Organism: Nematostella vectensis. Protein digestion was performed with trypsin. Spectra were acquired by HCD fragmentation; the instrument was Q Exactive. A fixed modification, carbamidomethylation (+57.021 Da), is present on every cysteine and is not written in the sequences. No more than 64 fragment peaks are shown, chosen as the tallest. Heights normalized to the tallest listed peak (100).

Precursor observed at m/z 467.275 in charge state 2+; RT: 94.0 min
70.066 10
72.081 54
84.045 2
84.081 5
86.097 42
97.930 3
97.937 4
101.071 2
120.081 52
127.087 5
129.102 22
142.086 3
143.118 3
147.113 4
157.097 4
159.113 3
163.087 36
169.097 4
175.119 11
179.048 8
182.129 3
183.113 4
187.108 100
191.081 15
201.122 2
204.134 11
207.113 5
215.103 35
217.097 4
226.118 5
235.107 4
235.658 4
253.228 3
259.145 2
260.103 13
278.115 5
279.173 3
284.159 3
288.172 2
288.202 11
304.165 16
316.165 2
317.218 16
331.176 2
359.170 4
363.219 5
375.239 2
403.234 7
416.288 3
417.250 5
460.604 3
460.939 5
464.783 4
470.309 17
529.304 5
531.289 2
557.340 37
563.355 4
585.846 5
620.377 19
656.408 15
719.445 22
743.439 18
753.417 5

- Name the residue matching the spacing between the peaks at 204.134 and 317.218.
  They sit 113.084 apart, and that matches leucine or isoleucine (L/I) (residue mass 113.084).

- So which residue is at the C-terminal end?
  K = lysine.

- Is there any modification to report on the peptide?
  No reportable modification.

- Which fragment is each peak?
  72.081 (V immonium); 84.081 (K-NH3 immonium); 86.097 (L/I immonium); 120.081 (F immonium); 129.102 (y_1-H2O); 147.113 (y_1); 157.097 (int VG); 187.108 (a_2); 204.134 (y_2); 215.103 (b_2); 304.165 (int VGF); 317.218 (y_3); 403.234 (int VVGF); 416.288 (y_4); 417.250 (int GFVI); 563.355 (y_5); 620.377 (y_6); 719.445 (y_7)

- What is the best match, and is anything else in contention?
  DVVGFVIGK (99%)